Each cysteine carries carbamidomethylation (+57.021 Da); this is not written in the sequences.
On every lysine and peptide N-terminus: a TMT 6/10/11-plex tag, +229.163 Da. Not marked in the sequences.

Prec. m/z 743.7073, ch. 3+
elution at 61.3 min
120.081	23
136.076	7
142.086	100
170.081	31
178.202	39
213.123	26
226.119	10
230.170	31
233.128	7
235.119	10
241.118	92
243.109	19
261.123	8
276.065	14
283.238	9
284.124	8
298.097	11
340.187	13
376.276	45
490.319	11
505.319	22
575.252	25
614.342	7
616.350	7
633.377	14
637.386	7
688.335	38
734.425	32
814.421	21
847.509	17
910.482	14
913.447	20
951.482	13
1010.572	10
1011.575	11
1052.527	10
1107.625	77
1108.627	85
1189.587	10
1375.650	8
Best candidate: DDDLPQFTSAGESFNK
Estimated confidence: highly likely, 90%
Lower-ranked matches: -
Modifications: only the fixed ones; Elemental formula: C92[13C]8H151N21[15N]2O34; Theoretical neutral mass: 2228.1003 Da; Share of listed intensity explained: 22%; Backbone bonds with an ion: 7 of 15; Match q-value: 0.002; Protein match: Cytosol aminopeptidase (Lap3, Q9CPY7); Protein positions: 46-61; Protein's organism: Mus musculus; Measured neutral mass: 2228.100 Da
What each peak is:
imm(F) 120.081
intact tag 230.170
y1 376.276
y2 490.319
b3 575.252
y3 637.386
b4 688.335
y6 910.482
b6 913.447

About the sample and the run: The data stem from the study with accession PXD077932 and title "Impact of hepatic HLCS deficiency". Derived from Mus musculus. Experimental condition: run type: fraction series; material: liver; genotype: Hlcs floxed; time: 24 h fasted; tmt mix: eGFP-injected control and iCre-injected Hlcs liver knockout; fraction: 16. Proteolysis: trypsin. Spectra from Orbitrap Fusion Lumos, fragmentation method HCD.